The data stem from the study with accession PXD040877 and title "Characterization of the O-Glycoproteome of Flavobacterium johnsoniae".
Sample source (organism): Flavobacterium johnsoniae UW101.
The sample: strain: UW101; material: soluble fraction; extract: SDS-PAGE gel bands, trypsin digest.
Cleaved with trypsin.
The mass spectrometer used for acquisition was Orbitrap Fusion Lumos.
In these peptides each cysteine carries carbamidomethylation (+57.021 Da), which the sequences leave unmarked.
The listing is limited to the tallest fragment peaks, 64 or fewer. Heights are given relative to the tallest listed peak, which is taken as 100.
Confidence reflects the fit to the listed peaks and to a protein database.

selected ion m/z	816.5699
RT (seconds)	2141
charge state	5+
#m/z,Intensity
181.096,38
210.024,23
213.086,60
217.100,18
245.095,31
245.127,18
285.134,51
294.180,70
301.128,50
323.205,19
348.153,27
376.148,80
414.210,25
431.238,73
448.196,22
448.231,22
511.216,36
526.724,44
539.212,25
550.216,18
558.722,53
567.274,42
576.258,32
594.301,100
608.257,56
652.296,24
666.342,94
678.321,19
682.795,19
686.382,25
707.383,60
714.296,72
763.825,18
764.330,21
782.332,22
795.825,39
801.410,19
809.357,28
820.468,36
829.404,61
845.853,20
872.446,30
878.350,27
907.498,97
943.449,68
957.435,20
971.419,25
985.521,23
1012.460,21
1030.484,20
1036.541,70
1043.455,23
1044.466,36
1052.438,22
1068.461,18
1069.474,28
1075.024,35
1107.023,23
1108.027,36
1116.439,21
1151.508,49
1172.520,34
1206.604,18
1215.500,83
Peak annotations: 594.30 y4; 907.50 y7; 666.34 internal-PPKEDV; 1215.50 b11; 376.15 internal-PDY; 431.24 y3; 714.30 b13^2; 294.18 y2; 1036.54 y8; 707.38 y5; 608.26 b11^2; 558.72 b10^2; 1151.51 b11-CH4SO; 567.27 internal-PPKED; 795.83 b14^2; 181.10 b2-CH4SO; 820.47 y6; 1075.02 y18-CH4SO^2; 245.10 b2; 539.21 internal-PDYY; 414.21 y3-NH3; 652.30 internal-PDYYL; 1107.02 y18^2; 448.20 internal-YHF; 1052.44 b10-CH4SO; 1116.44 b10; 323.21 internal-PPK; 1206.60 y10-CH4SO; 217.10 a2
Match: M(ox)PAGNEYHAEVPDYYLPPKEDVYNSM(ox)ESLIYHFK, fairly confident
Chemical formula: C186H264N42O58S2
Backbone bonds with an ion: 13 of 33
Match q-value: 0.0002
Measured neutral mass: 4077.813 Da